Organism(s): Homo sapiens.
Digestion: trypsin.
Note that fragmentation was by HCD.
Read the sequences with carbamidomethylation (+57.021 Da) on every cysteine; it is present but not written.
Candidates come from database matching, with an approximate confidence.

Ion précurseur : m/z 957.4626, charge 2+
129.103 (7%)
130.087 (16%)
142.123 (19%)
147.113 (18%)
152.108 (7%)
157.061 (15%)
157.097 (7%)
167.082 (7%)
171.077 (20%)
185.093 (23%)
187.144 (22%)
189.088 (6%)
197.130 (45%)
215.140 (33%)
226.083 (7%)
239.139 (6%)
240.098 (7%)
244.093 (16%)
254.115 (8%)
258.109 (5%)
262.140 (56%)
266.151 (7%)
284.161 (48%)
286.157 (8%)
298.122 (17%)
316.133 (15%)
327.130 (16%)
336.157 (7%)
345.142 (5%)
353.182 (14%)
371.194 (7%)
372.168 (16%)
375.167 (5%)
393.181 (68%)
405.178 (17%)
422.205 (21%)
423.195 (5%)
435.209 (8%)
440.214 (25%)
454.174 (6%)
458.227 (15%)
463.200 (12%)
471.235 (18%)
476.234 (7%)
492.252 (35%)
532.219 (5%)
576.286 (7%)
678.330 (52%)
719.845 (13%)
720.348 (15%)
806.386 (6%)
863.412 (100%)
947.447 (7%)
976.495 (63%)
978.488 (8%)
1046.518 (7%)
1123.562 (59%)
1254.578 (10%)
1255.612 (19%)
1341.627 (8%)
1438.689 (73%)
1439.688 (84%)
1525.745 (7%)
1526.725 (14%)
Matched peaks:
- y1-H2O, 129.103
- y1-NH3, 130.087
- y1, 147.113
- int. SP-CO, 157.097
- int. SP-H2O, 167.082
- int. TS-H2O, 171.077
- int. SP, 185.093
- a2, 187.144
- int. TS, 189.088
- b2-H2O, 197.130
- b2, 215.140
- y2, 262.140
- b3-H2O, 284.161
- int. WV, 286.157
- int. PSM-H2O, 298.122
- int. PSM, 316.133
- b4-H2O, 371.194
- int. GQW, 372.168
- y3-H2O, 375.167
- y3, 393.181
- b5-H2O, 458.227
- int. PSMF, 463.200
- int. GQWV, 471.235
- b5, 476.234
- y4, 492.252
- int. PSMFI, 576.286
- y5, 678.330
- y12++, 719.845
- y12++ M+1, 720.348
- y6, 806.386
- y7, 863.412
- y8, 976.495
- y9, 1123.562
- y11, 1341.627
- y12, 1438.689
- y12 M+1, 1439.688
Top hit: LTSSSPSMFIGQWVMDK (confidence 0.99)
Modifications: none
Mass error: +2.3 ppm
Explained intensity: 77%
Bonds covered: 12 of 16
Protein match: Alsin (ALS2, Q96Q42)
Protein's organism: Homo sapiens